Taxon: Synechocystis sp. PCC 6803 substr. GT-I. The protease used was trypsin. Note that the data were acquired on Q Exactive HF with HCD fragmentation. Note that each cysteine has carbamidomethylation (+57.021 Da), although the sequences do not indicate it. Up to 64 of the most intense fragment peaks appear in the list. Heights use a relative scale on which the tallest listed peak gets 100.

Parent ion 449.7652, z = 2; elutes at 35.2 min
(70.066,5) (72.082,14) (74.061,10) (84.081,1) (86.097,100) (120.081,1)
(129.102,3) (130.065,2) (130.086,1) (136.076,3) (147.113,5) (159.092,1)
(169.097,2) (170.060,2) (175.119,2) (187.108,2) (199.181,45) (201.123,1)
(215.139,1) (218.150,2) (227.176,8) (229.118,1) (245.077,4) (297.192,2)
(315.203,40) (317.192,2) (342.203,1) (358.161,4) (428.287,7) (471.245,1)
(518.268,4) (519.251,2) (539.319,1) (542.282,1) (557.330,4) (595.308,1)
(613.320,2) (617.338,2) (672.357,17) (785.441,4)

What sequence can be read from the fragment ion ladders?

In neutral form, the 2+ precursor at m/z 449.7652 has a mass of 897.516 Da.

y-ion series, C-terminus onward, starting at 19.018 (water plus a proton):
y1 147.113: +128.095 = K
y2 218.150: +71.037 = A
y3 315.203: +97.053 = P
y4 428.287: +113.084 = L/I
y5 557.330: +129.043 = E
y6 672.357: +115.027 = D
y7 785.441: +113.084 = L/I
From the end of the y ladder to the whole peptide (MH+): 113.08 = L/I

b-ion series, N-terminus onward, starting at 1.007 (a proton):
b2 227.176: +226.169 = tentatively L/I + L/I
b3 342.203: +115.027 = D
b4 471.245: +129.042 = E

Match: LLDELPAK, calculated mass 897.517 Da. The ladders do not distinguish L from I.

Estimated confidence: almost certain, 99%
Ions assigned:
86.10 L/I immonium
199.18 a2
315.20 y3
672.36 y6
227.18 b2
428.29 y4
147.11 y1
70.07 P immonium
245.08 int. DE
358.16 int. LDE
557.33 y5
785.44 y7
129.10 y1-H2O
169.10 int. PA
297.19 y3-H2O
218.15 y2
130.09 y1-NH3
201.12 y2-NH3
84.08 K-NH3 immonium
229.12 int. LD
342.20 b3
539.32 y5-H2O
471.25 b4